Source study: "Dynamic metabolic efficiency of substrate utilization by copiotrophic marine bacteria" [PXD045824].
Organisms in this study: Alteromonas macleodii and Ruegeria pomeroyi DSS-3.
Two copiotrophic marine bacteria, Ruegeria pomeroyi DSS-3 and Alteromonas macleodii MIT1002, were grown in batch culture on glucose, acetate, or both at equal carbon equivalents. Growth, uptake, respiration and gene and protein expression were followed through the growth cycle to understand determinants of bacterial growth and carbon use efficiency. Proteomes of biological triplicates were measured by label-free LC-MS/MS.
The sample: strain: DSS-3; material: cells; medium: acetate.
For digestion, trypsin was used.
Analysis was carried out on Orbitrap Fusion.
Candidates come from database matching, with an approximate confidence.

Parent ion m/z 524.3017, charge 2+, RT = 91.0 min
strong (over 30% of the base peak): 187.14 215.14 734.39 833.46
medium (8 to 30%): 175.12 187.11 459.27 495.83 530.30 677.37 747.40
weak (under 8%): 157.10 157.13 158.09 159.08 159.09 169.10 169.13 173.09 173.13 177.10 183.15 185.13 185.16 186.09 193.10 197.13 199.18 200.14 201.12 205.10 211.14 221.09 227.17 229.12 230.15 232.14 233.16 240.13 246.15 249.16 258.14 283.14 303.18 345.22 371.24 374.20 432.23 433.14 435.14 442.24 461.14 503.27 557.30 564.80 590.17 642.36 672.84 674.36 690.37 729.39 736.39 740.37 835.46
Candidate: TLVGFANLGR, probability 99%
Formula: C47H78N14O13; Calculated mass: 1046.5873 Da; Cleavages seen: 8 of 9; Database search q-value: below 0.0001; Taxon: Ruegeria pomeroyi; Neutral mass: 1046.589 Da
Annotation: 187.14 -> a2 | 734.39 -> y7 | 833.46 -> y8 | 215.14 -> b2 | 175.12 -> y1 | 530.30 -> y5 | 677.37 -> y6 | 459.27 -> y4 | 158.09 -> y1-NH3 | 232.14 -> y2 | 197.13 -> b2-H2O | 186.09 -> int(AN) | 157.10 -> int(VG) | 442.24 -> y4-NH3 | 177.10 -> int(GF-CO) | 345.22 -> y3 | 205.10 -> int(GF)